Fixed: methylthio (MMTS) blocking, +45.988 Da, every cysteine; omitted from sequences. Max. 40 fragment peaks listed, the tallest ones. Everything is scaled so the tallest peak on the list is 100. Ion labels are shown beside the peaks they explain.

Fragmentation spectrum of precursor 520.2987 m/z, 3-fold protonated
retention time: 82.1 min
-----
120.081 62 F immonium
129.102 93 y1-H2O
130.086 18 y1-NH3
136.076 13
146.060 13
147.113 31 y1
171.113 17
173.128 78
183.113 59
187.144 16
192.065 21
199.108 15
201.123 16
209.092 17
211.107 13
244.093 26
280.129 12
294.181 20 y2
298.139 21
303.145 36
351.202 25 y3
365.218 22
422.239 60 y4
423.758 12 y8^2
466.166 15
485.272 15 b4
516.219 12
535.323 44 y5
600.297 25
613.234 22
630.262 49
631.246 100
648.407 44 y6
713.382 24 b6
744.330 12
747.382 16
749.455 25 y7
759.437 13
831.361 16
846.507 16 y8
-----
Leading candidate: IKNEIDPTLIAGFK
Assignment confidence: 99%
PTMs: none; Theoretical neutral mass: 1557.8766 Da; Matched intensity: 42%; Precursor neutral mass: 1557.874 Da; Residues whose order the peaks leave open: I1-E4, I5-D6

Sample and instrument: The sample derives from Marchantia polymorpha. The digestion used trypsin. Peptides were fragmented with HCD and the spectra were recorded on Orbitrap Exploris 480.